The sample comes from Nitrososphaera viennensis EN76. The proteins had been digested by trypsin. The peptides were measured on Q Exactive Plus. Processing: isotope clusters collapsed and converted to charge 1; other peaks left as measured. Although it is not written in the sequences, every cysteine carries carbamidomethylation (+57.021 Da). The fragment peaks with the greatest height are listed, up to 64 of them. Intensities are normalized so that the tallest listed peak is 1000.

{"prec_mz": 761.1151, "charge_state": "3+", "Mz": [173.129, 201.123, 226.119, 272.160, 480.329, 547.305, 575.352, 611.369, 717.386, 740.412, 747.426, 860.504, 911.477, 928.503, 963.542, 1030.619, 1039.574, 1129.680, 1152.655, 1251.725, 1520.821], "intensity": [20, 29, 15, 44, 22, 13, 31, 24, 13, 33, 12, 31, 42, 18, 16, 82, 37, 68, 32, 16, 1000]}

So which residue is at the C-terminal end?
Lysine (K)

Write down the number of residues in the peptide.
A total of 21 residues.

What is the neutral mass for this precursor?
(m/z − 1.00728) × 3 = 2280.323 Da.

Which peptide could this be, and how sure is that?
RLPIMEGNKIVGIITVTDLAK
Conf.: high

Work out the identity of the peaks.
547.305 [y5], 747.426 [y7 +TV], 860.504 [y8 +I], 1030.619 [y10 +GI], 1129.680 [y11 +V], 480.329 [b4], 611.369 [b5 +M], 740.412 [b6 +E], 911.477 [b8 +GN], 1039.574 [b9 +K], 1152.655 [b10 +I], 1251.725 [b11 +V], 201.123 [y2-NH3]

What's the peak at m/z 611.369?
m/z 611.369 is b5: the first 5 residues (RLPIM), charge 1+.